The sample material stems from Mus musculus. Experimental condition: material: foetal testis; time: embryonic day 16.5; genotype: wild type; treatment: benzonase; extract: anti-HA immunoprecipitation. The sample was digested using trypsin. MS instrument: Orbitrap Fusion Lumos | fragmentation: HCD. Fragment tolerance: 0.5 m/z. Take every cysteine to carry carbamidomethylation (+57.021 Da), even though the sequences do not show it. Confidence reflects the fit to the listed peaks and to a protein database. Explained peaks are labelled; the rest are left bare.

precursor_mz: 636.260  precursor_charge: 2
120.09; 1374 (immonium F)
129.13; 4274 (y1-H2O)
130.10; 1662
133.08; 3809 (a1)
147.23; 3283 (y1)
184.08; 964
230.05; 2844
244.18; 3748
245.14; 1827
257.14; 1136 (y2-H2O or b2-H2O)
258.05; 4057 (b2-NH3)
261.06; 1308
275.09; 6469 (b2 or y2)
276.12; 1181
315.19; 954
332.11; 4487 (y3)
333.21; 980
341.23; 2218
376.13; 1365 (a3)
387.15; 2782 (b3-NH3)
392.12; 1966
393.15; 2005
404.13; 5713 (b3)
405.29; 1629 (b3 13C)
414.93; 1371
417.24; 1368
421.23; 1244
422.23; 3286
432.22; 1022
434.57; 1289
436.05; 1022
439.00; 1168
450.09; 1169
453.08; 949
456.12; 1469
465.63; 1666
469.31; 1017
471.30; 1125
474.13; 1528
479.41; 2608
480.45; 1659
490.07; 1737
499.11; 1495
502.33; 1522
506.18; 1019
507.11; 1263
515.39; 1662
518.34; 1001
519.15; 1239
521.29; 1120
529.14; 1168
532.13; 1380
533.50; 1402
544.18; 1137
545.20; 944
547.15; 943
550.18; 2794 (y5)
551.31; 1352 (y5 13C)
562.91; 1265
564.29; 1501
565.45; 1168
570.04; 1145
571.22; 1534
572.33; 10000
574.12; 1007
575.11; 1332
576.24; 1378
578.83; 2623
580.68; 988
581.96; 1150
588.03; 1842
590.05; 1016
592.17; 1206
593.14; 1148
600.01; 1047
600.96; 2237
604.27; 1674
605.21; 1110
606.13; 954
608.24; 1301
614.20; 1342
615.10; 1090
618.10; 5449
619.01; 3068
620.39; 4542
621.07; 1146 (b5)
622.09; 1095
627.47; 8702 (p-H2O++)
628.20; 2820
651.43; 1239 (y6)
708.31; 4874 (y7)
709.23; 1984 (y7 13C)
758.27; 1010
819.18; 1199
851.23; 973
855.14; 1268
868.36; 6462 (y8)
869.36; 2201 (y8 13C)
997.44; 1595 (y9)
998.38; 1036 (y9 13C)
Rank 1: CNECGTAFGQK
Confidence: 0.99
Mods: only the fixed ones
Matched intensity: 37%
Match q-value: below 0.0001
Protein match: Zinc finger protein OZF (Znf146, Q8BQN6)
Measured neutral mass: 1270.505 Da
Stretches of unproven order: C1-N2, A7-F8, G9-Q10